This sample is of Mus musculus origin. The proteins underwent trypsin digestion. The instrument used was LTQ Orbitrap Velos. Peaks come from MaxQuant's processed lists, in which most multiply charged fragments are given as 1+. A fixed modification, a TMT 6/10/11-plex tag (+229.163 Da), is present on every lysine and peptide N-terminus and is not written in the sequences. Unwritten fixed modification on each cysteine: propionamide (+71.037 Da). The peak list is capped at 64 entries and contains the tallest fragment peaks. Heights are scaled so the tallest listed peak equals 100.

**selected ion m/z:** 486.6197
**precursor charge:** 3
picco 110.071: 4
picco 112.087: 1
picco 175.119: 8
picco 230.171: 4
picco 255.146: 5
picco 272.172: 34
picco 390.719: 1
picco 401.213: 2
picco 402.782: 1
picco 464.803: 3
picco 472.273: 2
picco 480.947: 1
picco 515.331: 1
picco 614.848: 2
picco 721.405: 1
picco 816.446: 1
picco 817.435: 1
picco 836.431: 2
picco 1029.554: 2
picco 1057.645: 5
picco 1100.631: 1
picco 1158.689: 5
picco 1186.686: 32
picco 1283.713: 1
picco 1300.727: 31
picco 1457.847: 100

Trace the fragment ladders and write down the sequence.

Charge 3+ and m/z 486.6197 put the neutral mass of the precursor at 1456.837 Da.

y ladder, starting at 19.018 for water plus a proton, read from the C-terminus:
y1 175.119: +156.101 = R
y2 272.172: +97.053 = P
y3 401.213: +129.041 = E
y? 1100.631: +699.418 = residues left unassigned
From the final y ion to the full peptide (MH+): 357.21 = Q with the terminal +229.16

Start at 1.007 (a proton) and follow the b series from the N-terminus:
b2 472.273: +471.266 = a mass that would fit N + Q, after taking off the terminal +229.16
b? 1057.645: +585.372 = residues left unassigned
b? 1186.686: +129.041 = E
Spacing between the final b ion and MH+ minus water: 253.15 = a mass that would fit P + R

Given the precursor mass, the b ion at 472.273 and the y ion at 1100.631 break bonds that are 114.05 apart: N

Sequence with mass gaps: QN{585.372}EPR.

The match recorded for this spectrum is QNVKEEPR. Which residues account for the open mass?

The gap of 585.372 is VK(tmt)E, calculated 585.369.
Peptide mass: 1456.840 Da (calculated).

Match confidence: 99%
Peaks accounted for: {"175.119": "y1", "272.172": "y2", "401.213": "y3", "1100.631": "y7", "472.273": "b2", "464.803": "b4++", "1057.645": "b5", "1186.686": "b6", "255.146": "y2-NH3", "1158.689": "a6", "480.947": "p-NH3+++", "1457.847": "p", "112.087": "Imm-R-NH3", "230.171": "intact tag"}